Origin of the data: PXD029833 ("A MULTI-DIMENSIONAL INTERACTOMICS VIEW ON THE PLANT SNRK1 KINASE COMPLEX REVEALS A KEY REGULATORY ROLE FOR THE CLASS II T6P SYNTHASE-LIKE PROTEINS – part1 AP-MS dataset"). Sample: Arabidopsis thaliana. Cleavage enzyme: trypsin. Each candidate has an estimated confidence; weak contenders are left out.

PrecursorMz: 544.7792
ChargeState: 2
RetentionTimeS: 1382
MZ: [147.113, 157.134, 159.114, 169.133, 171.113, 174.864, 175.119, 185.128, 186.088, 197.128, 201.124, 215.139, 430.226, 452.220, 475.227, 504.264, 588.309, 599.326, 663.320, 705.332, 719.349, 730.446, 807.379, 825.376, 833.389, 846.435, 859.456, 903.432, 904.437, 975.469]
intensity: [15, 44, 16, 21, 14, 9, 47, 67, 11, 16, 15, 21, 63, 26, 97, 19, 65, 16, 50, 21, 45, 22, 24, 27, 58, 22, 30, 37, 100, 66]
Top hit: IAANMIGQDR (almost certain, 99%)
Chemical formula: C44H77N15O15S
Precursor mass error: -0.5 ppm
Neutral mass: 1087.544 Da
Residues whose order the peaks leave open: G7-D9
Assignments:
- y1, 175.119
- y4, 475.227
- y5, 588.309
- y6, 719.349
- y7, 833.389
- y8, 904.437
- y9, 975.469
- b2, 185.128
- a2, 157.134
- int IG, 171.113
- int AN, 186.088